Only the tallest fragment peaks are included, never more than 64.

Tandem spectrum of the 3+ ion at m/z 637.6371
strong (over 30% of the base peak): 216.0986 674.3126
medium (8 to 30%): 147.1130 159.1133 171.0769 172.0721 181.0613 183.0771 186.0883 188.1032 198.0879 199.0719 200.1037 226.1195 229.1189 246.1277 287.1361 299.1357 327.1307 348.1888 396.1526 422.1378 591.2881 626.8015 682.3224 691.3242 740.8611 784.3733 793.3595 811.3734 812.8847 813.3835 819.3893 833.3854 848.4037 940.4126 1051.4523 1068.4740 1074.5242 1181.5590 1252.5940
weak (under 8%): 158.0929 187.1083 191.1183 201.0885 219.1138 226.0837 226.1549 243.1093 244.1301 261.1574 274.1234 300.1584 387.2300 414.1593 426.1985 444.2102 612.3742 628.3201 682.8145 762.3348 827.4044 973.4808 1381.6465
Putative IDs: {"TNAGSVEAIQEHPNDSNK": 0.99}
Molecular formula: C77H123N25O32; Theoretical neutral mass: 1909.8766 Da; Precursor error: +6.7 ppm; Protein: Lethal giant larvae homologue 2 domain-containing protein (NEMVEDRAFT_v1g85009, A7RKR7); Location: 186-203; Organism: Nematostella vectensis
What each peak is:
147.1130	y1
158.0929	internal-NA-CO
159.1133	internal-SV-CO
183.0771	internal-EA-H2O
186.0883	internal-NA
187.1083	internal-SV
188.1032	a2
198.0879	b2-H2O
199.0719	b2-NH3
201.0885	internal-EA
216.0986	b2
229.1189	internal-VE
243.1093	internal-NAG
244.1301	y2-NH3
261.1574	y2
287.1361	b3
300.1584	internal-VEA
327.1307	b4-NH3
348.1888	y3
414.1593	b5-NH3
591.2881	y10²⁺
626.8015	y11²⁺
674.3126	y6
682.3224	y12-H2O²⁺
682.8145	y12-NH3²⁺
691.3242	y12²⁺
740.8611	y13²⁺
784.3733	y14²⁺
793.3595	y7-H2O
811.3734	y7
812.8847	y15²⁺
813.3835	y15²⁺+i
848.4037	y16²⁺
940.4126	y8
1051.4523	y9-NH3
1068.4740	y9
1181.5590	y10
1252.5940	y11
1381.6465	y12

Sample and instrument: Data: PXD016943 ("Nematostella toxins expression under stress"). Sample from Nematostella vectensis. The sample: material: whole polyps (3 females pooled); strain: North Carolina population; treatment: control (20 °C, normal conditions). Digestion was done with trypsin. Fragmentation by HCD; spectra measured on Q Exactive.